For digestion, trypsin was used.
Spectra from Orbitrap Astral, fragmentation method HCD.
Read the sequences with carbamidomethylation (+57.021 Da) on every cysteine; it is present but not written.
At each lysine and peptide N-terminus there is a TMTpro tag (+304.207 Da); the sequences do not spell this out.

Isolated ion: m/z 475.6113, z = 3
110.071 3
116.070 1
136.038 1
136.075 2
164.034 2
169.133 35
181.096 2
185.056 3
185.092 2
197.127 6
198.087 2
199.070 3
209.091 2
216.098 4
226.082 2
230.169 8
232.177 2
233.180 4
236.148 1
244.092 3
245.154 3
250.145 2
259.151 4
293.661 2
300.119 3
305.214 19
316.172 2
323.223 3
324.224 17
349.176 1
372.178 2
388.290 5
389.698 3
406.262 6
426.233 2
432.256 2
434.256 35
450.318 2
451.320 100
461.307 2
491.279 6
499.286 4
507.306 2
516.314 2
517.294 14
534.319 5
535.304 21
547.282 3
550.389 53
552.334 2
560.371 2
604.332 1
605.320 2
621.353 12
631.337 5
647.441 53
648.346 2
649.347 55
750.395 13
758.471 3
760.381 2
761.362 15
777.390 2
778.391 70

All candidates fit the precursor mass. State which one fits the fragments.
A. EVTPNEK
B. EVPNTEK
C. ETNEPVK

The answer is C.

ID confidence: 0.99
Ions assigned:
451.320 → y1 +K
550.389 → y2 +V
647.441 → y3 +P
324.224 → y3++
434.256 → b1 +E
535.304 → b2 +T
649.347 → b3 +N
778.391 → b4 +E
758.471 → y4-H2O
517.294 → b2-H2O
631.337 → b3-H2O
760.381 → b4-H2O
761.362 → b4-NH3
406.262 → a1
507.306 → a2
621.353 → a3
750.395 → a4
169.133 → int(PV-CO)
197.127 → int(PV)
198.087 → int(TN-H2O)
216.098 → int(TN)
226.082 → int(NE-H2O)
244.092 → int(NE)
305.214 → tag ion